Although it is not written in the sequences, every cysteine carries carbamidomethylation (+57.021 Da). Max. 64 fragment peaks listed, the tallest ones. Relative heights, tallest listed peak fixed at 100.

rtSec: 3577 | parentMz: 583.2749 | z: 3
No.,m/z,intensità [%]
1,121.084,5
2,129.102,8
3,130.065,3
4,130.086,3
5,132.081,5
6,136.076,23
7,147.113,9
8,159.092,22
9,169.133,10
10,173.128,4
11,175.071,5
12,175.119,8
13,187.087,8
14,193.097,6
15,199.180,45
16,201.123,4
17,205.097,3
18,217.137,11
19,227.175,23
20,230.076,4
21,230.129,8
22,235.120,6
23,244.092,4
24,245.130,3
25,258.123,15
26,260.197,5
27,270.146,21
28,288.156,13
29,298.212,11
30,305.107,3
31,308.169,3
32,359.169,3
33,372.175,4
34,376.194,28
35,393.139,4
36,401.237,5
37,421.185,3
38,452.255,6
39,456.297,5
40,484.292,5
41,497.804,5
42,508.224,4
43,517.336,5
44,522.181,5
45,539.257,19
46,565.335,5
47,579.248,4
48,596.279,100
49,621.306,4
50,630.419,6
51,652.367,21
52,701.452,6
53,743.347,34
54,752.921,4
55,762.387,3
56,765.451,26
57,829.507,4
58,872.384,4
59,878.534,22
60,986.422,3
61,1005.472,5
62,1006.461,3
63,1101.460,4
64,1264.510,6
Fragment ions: y1 = 175.12, y3 = 376.19, y4 = 539.26, y5 = 596.28, y6 = 743.35, y6 2+ = 372.18, y7 = 872.38, y9 = 1101.46, b2 = 227.18, b3 = 298.21, b4 = 484.29, b6 = 762.39, b8 = 1005.47, y3-NH3 = 359.17, y5-NH3 = 579.25, a2 = 199.18, a4 = 456.30, internal FG = 205.10, internal DN = 230.08, internal AW-CO = 230.13, internal NE = 244.09, internal AW = 258.12, internal YDN = 393.14, internal AWY = 421.19, internal YDNE = 522.18, Y immonium = 136.08, W immonium = 159.09
Assignment: LIAWYDNEFGYSNR
Confidence in the match: 99%
Mods: none; Formula: C81H110N20O24; Monoisotopic mass: 1746.8002 Da; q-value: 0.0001; From protein: Glyceraldehyde-3-phosphate dehydrogenase (PSYICH_LOCUS6819, A0A9P0CV10); Measured neutral mass: 1746.803 Da; Stretches of unproven order: S12-N13

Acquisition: The specimen is from Psylliodes chrysocephalus. Recorded for this sample: material: whole body, adult females (pool of 4). Protease used: trypsin. Instrument and fragmentation method: Q Exactive, HCD.